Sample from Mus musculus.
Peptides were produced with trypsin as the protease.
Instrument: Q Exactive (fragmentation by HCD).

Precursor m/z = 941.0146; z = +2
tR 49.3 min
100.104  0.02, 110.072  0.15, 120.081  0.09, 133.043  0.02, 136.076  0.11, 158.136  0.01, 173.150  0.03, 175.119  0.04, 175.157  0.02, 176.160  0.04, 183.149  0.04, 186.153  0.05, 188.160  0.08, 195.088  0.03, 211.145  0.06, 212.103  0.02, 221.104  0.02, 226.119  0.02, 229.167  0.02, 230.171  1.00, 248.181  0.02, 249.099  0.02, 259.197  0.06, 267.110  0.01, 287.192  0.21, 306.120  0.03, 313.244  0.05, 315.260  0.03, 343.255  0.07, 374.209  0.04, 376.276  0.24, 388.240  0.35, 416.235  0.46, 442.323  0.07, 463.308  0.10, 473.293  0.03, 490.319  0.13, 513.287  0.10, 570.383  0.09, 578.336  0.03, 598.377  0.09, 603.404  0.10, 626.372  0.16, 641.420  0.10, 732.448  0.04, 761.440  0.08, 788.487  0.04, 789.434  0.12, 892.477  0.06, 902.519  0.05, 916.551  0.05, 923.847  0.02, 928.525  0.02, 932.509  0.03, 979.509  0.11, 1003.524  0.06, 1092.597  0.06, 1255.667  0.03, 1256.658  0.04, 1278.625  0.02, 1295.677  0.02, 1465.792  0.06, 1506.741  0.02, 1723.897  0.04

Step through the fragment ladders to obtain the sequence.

A precursor at m/z 941.0146 with charge 2+ means a neutral mass of 1880.015 Da.

The y ions, taken from the C-terminus, build up from water plus a proton (19.018):
y1 376.276: +357.258 = K(+229.16)
y2 490.319: +114.043 = N
y3 603.404: +113.085 = L/I
y4 732.448: +129.044 = E
y5 892.477: +160.029 = C(+57.02)
y6 979.509: +87.032 = S
y7 1092.597: +113.088 = L/I
y8 1255.667: +163.070 = Y
y10 1465.792: +210.125 = a mass that would fit L/I + P
What remains between the final y ion and the whole peptide (MH+)? 415.23 = a mass that would fit W, or A + D, or E + G, after taking off the terminal +229.16

b ions, from the N-terminus, starting at a proton (1.007):
b1 287.192: +286.185 = G with the terminal +229.16
b2 416.235: +129.043 = perhaps E
b3 513.287: +97.052 = P
b4 626.372: +113.085 = L/I
b5 789.434: +163.062 = Y
b6 902.519: +113.085 = L/I
b? 1278.625: +376.106 = a gap (residues unknown)
Last b ion to whole peptide (MH+, less water): 584.39 = a gap (residues unknown)

Result: [+229.1629]-G{129.043}PLYLSC[+57.0215]ELNK[+229.1629], incomplete where a mass is shown. Any L could be I.

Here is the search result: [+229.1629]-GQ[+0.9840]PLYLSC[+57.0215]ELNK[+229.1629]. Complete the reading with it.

129.043: Q[+0.9840], 129.043 by calculation
Calculated mass 1880.012 Da; observed 1880.015 Da.

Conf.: confident, 99%
Annotated peaks: 133.043 -> Imm-C(cam); 136.076 -> Imm-Y; 183.149 -> internal PL-CO; 211.145 -> internal PL; 230.171 -> whole tag; 259.197 -> a(1); 287.192 -> b(1); 374.209 -> internal PLY; 376.276 -> y(1); 388.240 -> a(2); 416.235 -> b(2); 473.293 -> y(2)-NH3; 490.319 -> y(2); 513.287 -> b(3); 598.377 -> a(4); 603.404 -> y(3); 626.372 -> b(4); 732.448 -> y(4); 761.440 -> a(5); 789.434 -> b(5); 892.477 -> y(5); 902.519 -> b(6); 932.509 -> prec-NH3²⁺; 979.509 -> y(6); 1092.597 -> y(7); 1255.667 -> y(8); 1278.625 -> b(9); 1465.792 -> y(10)